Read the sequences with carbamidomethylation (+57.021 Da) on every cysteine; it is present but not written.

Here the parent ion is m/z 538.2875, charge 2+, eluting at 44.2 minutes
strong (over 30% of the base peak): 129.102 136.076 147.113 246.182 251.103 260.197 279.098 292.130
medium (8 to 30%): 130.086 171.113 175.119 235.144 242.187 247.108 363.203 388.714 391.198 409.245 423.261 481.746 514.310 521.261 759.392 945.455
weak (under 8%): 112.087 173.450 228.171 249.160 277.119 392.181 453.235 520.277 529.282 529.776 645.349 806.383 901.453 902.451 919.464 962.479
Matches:
1. IGENMSLRR [fairly high]
PTMs: none
Molecular formula: C43H78N16O14S
Monoisotopic mass: 1074.5604 Da
Mass error: +0.0 ppm
Matched intensity: 15%
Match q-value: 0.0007
Source protein: Elongation factor Ts (tsf, Q8R600)
Organism: Fusobacterium nucleatum
Precursor neutral mass: 1074.560 Da
Peak annotations:
- 112.09: imm R-17
- 171.11: b2
- 175.12: y1
- 388.71: y6^2
- 453.24: y7^2
- 481.75: y8^2
- 514.31: y4-17
- 529.28: p-18^2
- 529.78: p-17^2
- 645.35: y5-17
- 759.39: y6-17
- 901.45: b8
- 945.46: y8-17
- 962.48: y8

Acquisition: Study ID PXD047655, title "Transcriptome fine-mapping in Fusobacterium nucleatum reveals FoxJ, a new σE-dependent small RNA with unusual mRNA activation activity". Species sampled: Fusobacterium nucleatum subsp. nucleatum ATCC 23726. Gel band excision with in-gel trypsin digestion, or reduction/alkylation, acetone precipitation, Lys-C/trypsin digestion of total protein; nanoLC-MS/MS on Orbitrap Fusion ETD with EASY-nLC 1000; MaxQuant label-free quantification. Recorded for this sample: strain: ATCC 23726; material: cells; genome: NZ_CP028109.1. Digestion protease: trypsin. MS instrument: Orbitrap Fusion | fragmentation: HCD.